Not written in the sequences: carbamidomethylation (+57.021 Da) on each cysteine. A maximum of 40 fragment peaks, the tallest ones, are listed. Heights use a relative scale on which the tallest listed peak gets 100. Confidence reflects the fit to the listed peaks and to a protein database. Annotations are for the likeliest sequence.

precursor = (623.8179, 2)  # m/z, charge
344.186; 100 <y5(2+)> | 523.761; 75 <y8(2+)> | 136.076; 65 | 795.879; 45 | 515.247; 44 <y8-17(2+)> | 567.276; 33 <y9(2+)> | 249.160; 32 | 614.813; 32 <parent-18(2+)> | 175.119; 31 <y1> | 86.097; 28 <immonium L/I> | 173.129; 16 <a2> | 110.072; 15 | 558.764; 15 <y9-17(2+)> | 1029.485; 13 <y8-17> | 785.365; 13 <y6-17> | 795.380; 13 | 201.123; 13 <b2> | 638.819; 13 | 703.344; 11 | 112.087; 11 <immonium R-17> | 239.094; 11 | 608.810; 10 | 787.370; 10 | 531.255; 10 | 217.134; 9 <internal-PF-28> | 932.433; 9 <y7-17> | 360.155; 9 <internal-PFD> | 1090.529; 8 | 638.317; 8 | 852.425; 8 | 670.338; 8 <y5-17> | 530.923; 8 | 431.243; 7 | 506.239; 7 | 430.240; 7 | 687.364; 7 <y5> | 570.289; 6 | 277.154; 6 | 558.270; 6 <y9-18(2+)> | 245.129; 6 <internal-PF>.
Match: ISPFDNQNRR (fairly confident)
Modified residues: none
Molecular formula: C52H83N19O17
Precursor mass error: -0.1 ppm
Share of listed intensity explained: 61%
From protein: Peptide chain release factor 2 (prfB, Q0RR11)
Protein's organism: Frankia alni
Measured neutral mass: 1245.621 Da

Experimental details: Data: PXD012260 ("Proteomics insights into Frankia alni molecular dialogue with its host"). Source species: Frankia alni ACN14a. Recorded for this sample: strain: ACN14a. The protease here was trypsin. MS used: Q Exactive.